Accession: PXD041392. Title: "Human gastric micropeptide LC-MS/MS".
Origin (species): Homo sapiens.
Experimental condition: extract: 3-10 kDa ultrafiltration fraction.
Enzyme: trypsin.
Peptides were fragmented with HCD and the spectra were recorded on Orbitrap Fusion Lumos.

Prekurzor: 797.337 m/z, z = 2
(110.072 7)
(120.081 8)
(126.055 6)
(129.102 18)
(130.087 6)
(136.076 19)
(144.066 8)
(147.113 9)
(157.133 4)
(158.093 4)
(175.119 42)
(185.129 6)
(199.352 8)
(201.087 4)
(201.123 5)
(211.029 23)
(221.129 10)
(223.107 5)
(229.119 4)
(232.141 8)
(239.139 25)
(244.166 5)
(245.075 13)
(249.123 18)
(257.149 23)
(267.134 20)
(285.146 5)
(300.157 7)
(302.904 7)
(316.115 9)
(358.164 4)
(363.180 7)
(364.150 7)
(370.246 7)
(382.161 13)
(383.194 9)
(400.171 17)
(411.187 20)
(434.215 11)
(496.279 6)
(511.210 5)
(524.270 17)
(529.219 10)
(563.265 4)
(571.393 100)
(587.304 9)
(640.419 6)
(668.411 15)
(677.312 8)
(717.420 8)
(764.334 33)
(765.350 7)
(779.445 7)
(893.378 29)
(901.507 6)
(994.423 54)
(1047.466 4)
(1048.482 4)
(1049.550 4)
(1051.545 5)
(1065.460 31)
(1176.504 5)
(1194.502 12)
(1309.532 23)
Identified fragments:
mz,ion
175.119,y1
232.141,y2
363.180,y3
434.215,y4
563.265,y5
677.312,y6
764.334,y7
893.378,y8
994.423,y9
1065.460,y10
1194.502,y11
1309.532,y12
285.146,b2
400.171,b3
529.219,b4
158.093,y1-17
1047.466,y10-18
1176.504,y11-18
267.134,b2-18
382.161,b3-18
511.210,b4-18
144.066,a1
257.149,a2
201.087,int. EA
201.123,int. LD-28
229.119,int. LD
245.075,int. DE
316.115,int. DEA
358.164,int. LDE
Peptide: (+42.01)-ELDEATESNEAMGR (50%); else another sequence or form (50%)